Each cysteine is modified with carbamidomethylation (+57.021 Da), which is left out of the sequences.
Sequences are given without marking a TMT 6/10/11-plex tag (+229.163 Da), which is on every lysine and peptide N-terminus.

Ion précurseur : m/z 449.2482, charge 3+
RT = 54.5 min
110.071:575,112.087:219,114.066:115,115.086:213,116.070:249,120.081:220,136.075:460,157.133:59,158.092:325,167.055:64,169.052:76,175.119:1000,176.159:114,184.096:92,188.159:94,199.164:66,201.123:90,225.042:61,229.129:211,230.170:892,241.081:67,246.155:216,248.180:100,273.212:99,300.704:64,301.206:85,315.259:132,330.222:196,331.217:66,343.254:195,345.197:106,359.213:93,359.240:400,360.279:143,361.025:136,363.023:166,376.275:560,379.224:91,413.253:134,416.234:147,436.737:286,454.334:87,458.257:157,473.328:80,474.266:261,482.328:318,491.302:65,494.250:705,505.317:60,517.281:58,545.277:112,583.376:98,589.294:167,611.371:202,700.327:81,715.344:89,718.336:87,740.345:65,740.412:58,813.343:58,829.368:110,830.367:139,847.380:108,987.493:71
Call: LREEN(+0.98)DIAR, confident
Modifications: deamidation on N5
Monoisotopic mass: 1344.7200 Da
Matched intensity: 52%
Taxon: Homo sapiens
Peak identities:
y1 175.119
y2 246.155
y3 359.240
y4 474.266
y5 589.294
y6 718.336
y7 847.380
b1 343.254
b4^2 379.224
b5^2 436.737
b6 987.493
b6^2 494.250
y1-17 158.092
y2-17 229.129
y6-18 700.327
y7-18 829.368
b2-17 482.328
b3-17 611.371
b4-17 740.412
a1 315.259
Imm-R-17 112.087
intact tag 230.170

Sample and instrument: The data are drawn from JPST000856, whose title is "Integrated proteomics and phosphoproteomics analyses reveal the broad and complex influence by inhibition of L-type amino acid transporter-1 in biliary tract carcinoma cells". organism=Homo sapiens. Four biliary tract cancer cell lines were treated with the LAT1-specific inhibitor JPH203 to examine changes in protein expression and phosphorylation signalling. Treated and control samples of each cell line were labelled with tandem mass tags and analysed as whole proteome and as IMAC-enriched phosphoproteome, each labelled set split into several fractions. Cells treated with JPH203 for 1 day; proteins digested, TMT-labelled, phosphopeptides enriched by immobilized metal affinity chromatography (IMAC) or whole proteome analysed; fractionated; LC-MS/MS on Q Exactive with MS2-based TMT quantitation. Sample conditions: strain: KKU-213; material: biliary tract cancer cells; extract: whole proteome. Protein cleavage by trypsin. Note that the instrument was Q Exactive.